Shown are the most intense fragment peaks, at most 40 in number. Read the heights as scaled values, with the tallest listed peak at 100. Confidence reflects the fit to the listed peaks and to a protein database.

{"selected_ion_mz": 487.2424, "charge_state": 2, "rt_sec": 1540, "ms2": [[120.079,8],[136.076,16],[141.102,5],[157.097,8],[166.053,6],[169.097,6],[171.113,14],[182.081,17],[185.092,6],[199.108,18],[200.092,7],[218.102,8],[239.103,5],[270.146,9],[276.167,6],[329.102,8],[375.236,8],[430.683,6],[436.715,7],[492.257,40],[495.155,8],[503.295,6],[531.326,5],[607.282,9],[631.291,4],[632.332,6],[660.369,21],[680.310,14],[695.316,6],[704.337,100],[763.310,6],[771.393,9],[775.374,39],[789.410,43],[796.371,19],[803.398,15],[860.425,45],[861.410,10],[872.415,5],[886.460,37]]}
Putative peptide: TPAPDGPRY (99%)
Molecular formula: C43H64N12O14; Monoisotopic mass: 972.4665 Da; Precursor mass error: +3.9 ppm; Matched intensity: 46%; Cleavages seen: 6 of 8; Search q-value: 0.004; Protein match: Patatin-like phospholipase domain-containing protein 6 (PNPLA6, Q8IY17); Residues: 88-96; Species: Homo sapiens; Observed mass: 972.470 Da; Order not shown by the fragments: G6-R8
Fragment annotation: 136.08 -> imm(Y); 141.10 -> internal-PA-CO; 169.10 -> internal-PA; 171.11 -> a2+; 182.08 -> y1+; 199.11 -> b2+; 270.15 -> b3+; 436.72 -> y8++; 492.26 -> y4+; 607.28 -> y5+; 704.34 -> y6+; 775.37 -> y7+

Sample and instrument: Sample: Homo sapiens. Which protease was used? None; the peptides were measured undigested. The mass spectrometer was Q Exactive.